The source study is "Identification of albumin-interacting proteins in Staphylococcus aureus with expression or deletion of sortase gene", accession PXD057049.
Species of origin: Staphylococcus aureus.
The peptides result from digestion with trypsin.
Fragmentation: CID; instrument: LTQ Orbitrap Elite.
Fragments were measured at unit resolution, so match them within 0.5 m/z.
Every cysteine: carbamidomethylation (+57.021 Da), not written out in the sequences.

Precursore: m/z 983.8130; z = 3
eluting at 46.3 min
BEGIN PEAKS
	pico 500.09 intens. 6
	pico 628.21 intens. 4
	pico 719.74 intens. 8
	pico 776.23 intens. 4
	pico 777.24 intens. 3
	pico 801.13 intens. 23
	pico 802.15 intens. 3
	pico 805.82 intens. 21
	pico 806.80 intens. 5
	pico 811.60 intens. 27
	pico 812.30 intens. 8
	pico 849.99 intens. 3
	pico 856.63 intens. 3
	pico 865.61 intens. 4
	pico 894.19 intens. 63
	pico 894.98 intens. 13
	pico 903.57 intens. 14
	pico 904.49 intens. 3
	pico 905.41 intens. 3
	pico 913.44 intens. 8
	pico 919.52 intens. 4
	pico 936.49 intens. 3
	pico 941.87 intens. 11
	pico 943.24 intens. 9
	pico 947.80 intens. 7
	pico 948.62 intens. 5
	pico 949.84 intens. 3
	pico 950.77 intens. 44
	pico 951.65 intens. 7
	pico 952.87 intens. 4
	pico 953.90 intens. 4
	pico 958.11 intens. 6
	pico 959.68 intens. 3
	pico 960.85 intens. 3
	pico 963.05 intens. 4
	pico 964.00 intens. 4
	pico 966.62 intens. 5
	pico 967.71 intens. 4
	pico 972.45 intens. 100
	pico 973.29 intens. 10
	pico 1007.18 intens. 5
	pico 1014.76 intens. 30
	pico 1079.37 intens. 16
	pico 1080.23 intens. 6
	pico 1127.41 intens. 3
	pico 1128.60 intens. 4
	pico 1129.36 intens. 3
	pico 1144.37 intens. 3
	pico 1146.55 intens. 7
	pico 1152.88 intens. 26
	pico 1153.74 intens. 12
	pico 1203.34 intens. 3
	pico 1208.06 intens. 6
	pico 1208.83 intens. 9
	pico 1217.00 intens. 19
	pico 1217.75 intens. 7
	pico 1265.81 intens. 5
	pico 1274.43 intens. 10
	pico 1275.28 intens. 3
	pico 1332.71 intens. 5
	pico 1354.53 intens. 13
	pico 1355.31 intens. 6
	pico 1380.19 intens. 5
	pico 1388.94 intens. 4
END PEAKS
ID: QNCDQFEKLGEYGFQNALIVRYTR 0.99
Modifications: only the fixed ones | Formula: C130H197N37O40S | Calculated mass: 2948.4239 Da | Error: -2.3 ppm | Bond coverage: 11 of 23 | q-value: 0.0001 | Protein's organism: Bos taurus | Neutral mass: 2948.417 Da | Residues whose order the peaks leave open: Q1-N2, Y12-I19, V20-R24
Matched peaks: 801.13 y13(2+) | 811.60 y20(3+) | 865.61 y14(2+) | 894.19 y15(2+) | 903.57 y7-NH3 or y22(3+) | 905.41 b7-NH3 | 950.77 y16(2+) | 1014.76 y17(2+) | 1079.37 y18(2+) | 1128.60 b19(2+) | 1146.55 b9-NH3 | 1152.88 y19(2+) | 1217.00 y20(2+) | 1274.43 y21(2+) | 1354.53 y22(2+)